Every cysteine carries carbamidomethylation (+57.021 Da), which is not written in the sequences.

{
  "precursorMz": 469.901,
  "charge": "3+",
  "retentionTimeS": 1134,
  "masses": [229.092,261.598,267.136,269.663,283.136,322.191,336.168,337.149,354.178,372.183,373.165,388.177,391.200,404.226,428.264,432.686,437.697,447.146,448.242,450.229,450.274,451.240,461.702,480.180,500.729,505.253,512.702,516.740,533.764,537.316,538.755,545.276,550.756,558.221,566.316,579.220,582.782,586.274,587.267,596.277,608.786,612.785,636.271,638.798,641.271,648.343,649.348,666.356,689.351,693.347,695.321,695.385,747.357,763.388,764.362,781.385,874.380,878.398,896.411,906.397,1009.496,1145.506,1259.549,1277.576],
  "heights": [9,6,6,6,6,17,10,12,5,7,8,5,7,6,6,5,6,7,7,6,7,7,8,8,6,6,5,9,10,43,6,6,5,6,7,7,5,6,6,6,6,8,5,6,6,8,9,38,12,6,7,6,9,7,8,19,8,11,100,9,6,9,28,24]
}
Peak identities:
229.092: internal NN
322.191: y2+
391.200: y6++
505.253: y8++
533.764: y9++
537.316: y4+
608.786: b11-NH3++
638.798: y11-H2O++
648.343: y5-H2O+
666.356: y5+
764.362: y6-NH3+
781.385: y6+
878.398: y7-H2O+
896.411: y7+
1009.496: y8+
1277.576: y11-NH3+
Candidates, best first:
  LNNGLDDESKFR 99%
Modifications: none
Monoisotopic mass: 1406.6790 Da
Backbone bonds with an ion: 7 of 11
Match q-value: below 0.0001

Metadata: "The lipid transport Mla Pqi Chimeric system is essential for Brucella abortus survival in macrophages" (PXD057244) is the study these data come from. Sample from Brucella abortus. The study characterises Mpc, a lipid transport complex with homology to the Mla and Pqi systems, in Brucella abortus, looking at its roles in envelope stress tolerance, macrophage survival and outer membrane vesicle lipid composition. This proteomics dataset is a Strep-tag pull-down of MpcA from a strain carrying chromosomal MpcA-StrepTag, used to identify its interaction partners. The sample: material: cell lysate; extract: Strep-tag affinity pull-down of MpcA (MagStrep XT beads). Digestion enzyme: trypsin. Acquired on timsTOF Pro.